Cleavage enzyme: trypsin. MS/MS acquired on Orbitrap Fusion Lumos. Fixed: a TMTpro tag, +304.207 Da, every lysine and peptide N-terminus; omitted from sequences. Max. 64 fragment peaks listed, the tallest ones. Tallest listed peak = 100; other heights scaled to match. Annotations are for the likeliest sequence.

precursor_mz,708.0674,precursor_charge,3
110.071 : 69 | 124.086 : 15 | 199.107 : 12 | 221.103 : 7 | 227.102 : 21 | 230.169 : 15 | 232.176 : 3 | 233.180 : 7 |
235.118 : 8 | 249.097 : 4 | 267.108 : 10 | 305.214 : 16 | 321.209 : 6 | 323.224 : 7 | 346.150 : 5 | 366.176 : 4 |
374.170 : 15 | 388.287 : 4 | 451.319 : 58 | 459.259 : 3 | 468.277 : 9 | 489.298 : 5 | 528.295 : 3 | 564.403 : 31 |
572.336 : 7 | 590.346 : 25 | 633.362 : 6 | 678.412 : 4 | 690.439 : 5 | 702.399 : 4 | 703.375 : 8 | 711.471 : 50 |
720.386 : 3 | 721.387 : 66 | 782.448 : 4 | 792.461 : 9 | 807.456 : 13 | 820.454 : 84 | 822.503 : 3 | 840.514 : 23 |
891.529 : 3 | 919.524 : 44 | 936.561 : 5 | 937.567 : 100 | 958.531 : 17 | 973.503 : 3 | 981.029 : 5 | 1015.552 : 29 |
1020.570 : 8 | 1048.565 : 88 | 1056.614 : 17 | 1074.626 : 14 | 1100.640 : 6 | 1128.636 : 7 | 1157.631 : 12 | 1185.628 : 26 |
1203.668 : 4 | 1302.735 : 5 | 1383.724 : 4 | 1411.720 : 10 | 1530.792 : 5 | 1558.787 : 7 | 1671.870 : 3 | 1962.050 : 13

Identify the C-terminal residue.
It is lysine (K).

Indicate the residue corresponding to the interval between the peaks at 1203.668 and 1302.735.
The spacing of 99.067 matches valine (V), whose residue mass is 99.068.

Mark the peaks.
| m/z | ion |
|---|---|
| 451.319 | y_1 +K |
| 564.403 | y_2 +L |
| 711.471 | y_3 +F |
| 840.514 | y_4 +E |
| 937.567 | y_5 +P |
| 1074.626 | y_6 +H |
| 1203.668 | y_7 +E |
| 1302.735 | y_8 +V |
| 489.298 | b_2 +PS |
| 590.346 | b_3 +T |
| 721.387 | b_4 +M |
| 820.454 | b_5 +V |
| 919.524 | b_6 +V |
| 1048.565 | b_7 +E |
| 1185.628 | b_8 +H |
| 1411.720 | b_10 +PE |
| 1558.787 | b_11 +F |
| 1671.870 | b_12 +L |
| 822.503 | y_4-H2O |
| 1056.614 | y_6-H2O |
| 572.336 | b_3-H2O |
| 703.375 | b_4-H2O |
| 792.461 | a_5 |
| 891.529 | a_6 |
| 1020.570 | a_7 |
| 1157.631 | a_8 |
| 1383.724 | a_10 |
| 1530.792 | a_11 |
| 199.107 | internal PE-CO |
| 227.102 | internal PE |
| 235.118 | internal HP |
| 249.097 | internal EH-H2O |
| 267.108 | internal EH |
| 366.176 | internal VEH |
| 374.170 | internal PEF |
| 110.071 | Imm-H |
| 305.214 | intact tag |

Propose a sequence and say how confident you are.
{"PSTMVVEHPEFLK": "high"}

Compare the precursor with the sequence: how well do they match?
Expected m/z 708.0669; deviation +0.7 ppm.